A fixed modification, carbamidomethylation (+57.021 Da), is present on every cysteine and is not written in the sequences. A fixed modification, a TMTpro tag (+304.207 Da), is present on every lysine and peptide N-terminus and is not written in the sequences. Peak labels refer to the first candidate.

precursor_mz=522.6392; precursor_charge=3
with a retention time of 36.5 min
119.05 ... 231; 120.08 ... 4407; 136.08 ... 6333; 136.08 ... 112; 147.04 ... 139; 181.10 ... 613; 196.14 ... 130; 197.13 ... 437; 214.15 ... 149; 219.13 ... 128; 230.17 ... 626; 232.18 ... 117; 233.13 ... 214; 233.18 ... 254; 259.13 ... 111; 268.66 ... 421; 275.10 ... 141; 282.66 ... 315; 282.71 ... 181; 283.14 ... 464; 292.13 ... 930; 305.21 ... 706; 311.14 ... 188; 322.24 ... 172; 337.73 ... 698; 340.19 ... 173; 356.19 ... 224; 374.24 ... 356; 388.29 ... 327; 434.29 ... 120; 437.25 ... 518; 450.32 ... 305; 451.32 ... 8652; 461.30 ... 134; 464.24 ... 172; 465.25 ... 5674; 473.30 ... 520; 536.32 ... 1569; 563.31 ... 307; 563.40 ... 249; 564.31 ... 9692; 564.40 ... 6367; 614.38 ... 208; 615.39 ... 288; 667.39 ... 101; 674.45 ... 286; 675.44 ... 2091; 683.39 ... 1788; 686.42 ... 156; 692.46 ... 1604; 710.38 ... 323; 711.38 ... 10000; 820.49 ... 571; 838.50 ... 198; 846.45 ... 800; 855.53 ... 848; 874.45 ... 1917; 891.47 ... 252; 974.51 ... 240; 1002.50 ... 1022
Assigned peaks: b3+ at 711.38; b2+ at 564.31; y1+ at 451.32; y2+ at 564.40; imm(Y) at 136.08; b1+ at 465.25; imm(F) at 120.08; y3-NH3+ at 675.44; b4+ at 874.45; a3+ at 683.39; y3+ at 692.46; a2+ at 536.32; b5+ at 1002.50; int. YQ at 292.13; y4+ at 855.53; a4+ at 846.45; intact tag at 305.21; a1+ at 437.25; int. FY-CO at 283.14; y3-H2O+ at 674.45; a5+ at 974.51; y4-NH3+ at 838.50; int. FY at 311.14; y2++ at 282.71; y1-NH3+ at 434.29
Best hit: CVFYQLK
Confidence: 99%
Modifications: only the fixed ones | Monoisotopic mass: 1564.8933 Da | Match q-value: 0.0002 | Species: Mus musculus | Observed mass: 1564.896 Da | Order not fixed by the main ion series: none

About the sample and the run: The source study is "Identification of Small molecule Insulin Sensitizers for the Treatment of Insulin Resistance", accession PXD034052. Species sampled: Mus musculus. Sample details: multiplex: pooled TMTpro-16plex channels of mixed experimental conditions. The peptides result from digestion with trypsin. Acquisition details: instrument Orbitrap Eclipse, fragmentation HCD.